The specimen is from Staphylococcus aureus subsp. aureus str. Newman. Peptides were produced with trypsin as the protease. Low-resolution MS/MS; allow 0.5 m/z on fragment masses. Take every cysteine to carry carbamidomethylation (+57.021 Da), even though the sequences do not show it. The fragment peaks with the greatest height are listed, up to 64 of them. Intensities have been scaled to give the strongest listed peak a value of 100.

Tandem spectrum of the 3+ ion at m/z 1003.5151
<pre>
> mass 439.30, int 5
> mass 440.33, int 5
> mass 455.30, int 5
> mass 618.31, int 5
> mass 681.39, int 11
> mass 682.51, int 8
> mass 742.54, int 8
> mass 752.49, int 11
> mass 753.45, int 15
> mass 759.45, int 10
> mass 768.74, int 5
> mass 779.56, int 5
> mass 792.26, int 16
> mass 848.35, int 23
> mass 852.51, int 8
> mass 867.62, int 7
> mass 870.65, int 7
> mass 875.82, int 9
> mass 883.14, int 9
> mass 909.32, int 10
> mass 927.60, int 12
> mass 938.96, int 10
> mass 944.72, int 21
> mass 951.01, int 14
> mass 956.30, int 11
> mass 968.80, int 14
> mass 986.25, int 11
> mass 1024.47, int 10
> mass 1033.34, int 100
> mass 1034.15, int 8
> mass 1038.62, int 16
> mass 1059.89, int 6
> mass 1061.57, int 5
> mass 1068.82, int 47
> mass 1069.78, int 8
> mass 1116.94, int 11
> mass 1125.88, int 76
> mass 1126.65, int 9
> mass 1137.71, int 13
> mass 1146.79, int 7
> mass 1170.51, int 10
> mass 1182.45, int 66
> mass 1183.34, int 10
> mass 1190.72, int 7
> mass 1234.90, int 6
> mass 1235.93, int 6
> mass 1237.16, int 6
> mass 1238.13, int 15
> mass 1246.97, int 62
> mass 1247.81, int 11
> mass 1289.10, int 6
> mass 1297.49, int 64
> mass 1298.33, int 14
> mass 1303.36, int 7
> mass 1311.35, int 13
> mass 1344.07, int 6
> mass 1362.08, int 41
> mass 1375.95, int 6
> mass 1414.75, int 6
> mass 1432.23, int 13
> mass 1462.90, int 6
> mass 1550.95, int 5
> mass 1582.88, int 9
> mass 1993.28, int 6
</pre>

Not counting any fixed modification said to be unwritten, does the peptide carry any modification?
None.

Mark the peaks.
742.54 is y6 | 870.65 is y7 +Q | 1146.79 is y9 +FE | 1375.95 is y11 +TQ | 1462.90 is y12 +S | 956.30 is y16 2+ | 1033.34 is y18 2+ +PG | 1068.82 is y19 2+ +A | 1125.88 is y20 2+ +N | 1182.45 is y21 2+ +I | 1297.49 is y23 2+ +TE | 1362.08 is y24 2+ +E | 951.01 is y25 3+ +Q | 759.45 is b7 | 1190.72 is b22 2+ | 1311.35 is b24 2+ +LQ | 852.51 is y7-H2O | 618.31 is a6 | 1116.94 is y20-H2O 2+ or y20-NH3 2+ | 1246.97 is y22 2+ or b23 2+

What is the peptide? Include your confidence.
TGQETEINAPGPHITSTQFEQLLQQIK
Match probability: 99%